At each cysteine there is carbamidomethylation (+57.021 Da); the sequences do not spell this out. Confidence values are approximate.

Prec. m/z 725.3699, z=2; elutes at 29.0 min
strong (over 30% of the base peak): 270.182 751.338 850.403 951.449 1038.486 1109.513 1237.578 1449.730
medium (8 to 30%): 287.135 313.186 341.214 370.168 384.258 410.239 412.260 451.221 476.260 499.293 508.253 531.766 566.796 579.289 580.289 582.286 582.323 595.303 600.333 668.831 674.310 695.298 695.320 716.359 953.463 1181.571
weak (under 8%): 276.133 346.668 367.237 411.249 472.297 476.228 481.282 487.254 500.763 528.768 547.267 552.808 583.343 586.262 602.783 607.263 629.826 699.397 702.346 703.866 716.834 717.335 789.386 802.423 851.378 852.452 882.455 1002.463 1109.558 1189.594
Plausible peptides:
#1 LVGAASTVGDAGFER (confidence 99%)
Mass error: -0.5 ppm | Intensity explained: 67% | Protein match: Inosine-5'-monophosphate dehydrogenase (guaB, A0A0H3C768) | Position in protein: 217-231 | Observed mass: 1448.725 Da | Termini: one end was not made by the enzyme
Matched peaks: [(270.182, "b3"), (276.133, "internal AGF"), (287.135, "y2-NH3"), (341.214, "b4"), (384.258, "a5"), (412.260, "b5"), (451.221, "y3"), (476.228, "y9^2"), (481.282, "b6-H2O"), (499.293, "b6"), (508.253, "y4"), (579.289, "y5"), (582.323, "b7-H2O"), (600.333, "b7"), (668.831, "y14^2"), (699.397, "b8"), (716.359, "prec-H2O^2"), (751.338, "y7"), (850.403, "y8"), (951.449, "y9"), (1038.486, "y10"), (1109.513, "y11"), (1237.578, "y13"), (1449.730, "prec")]

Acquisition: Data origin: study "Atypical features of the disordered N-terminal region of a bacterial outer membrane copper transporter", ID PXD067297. Organism: Caulobacter vibrioides NA1000. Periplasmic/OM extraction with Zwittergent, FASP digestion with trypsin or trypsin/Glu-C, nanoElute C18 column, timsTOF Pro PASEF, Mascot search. The sample: strain: NA1000; medium: PYE. Cleaved with trypsin. The peptides were measured on timsTOF Pro.